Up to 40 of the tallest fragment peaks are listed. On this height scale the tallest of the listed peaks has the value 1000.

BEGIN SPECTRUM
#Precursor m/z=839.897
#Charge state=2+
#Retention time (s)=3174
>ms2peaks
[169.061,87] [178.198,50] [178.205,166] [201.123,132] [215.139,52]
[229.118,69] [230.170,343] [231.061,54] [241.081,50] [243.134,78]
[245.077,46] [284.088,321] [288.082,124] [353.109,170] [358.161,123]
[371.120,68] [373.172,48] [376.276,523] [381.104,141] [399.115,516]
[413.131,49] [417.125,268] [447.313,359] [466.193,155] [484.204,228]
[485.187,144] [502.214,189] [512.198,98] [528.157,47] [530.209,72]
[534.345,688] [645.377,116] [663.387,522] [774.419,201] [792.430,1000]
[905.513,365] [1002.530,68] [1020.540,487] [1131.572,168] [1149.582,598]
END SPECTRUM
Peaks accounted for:
y1 +K[TMT6plex]: 376.276
y2 +A: 447.313
y3 +S: 534.345
y4 +E: 663.387
y5 +E: 792.430
y6 +I: 905.513
y7 +D: 1020.540
y8 +E: 1149.582
b4: 417.125
b5 +I: 530.209
y4-H2O: 645.377
y5-H2O: 774.419
y7-H2O: 1002.530
y8-H2O: 1131.572
b2-H2O: 169.061
b3-H2O: 284.088
b4-H2O: 399.115
b5-H2O: 512.198
a5: 502.214
internal-DI-CO: 201.123
internal-IE-CO: 215.139
internal-DI: 229.118
internal-DD: 231.061
internal-IE: 243.134
internal-ED: 245.077
internal-GDD: 288.082
internal-DIE: 358.161
whole tag: 230.170
Leading candidate: EGDDIEDIEESAK[TMT6plex]
Certainty: 99%
Formula: C66[13C]4H112N15[15N]O31; Calculated monoisotopic mass: 1677.7784 Da; Bond coverage: 9 of 12; Protein's organism: Mus musculus; Order not shown by the fragments: E1-D4

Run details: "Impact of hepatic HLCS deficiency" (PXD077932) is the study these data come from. The sample was taken from Mus musculus. Sample details: run type: fraction series; material: liver; genotype: Hlcs floxed; time: 24 h fasted; tmt mix: eGFP-injected control and iCre-injected Hlcs liver knockout; fraction: 7. Digestion of the proteins employed trypsin. Spectra from Orbitrap Fusion Lumos, fragmentation method HCD.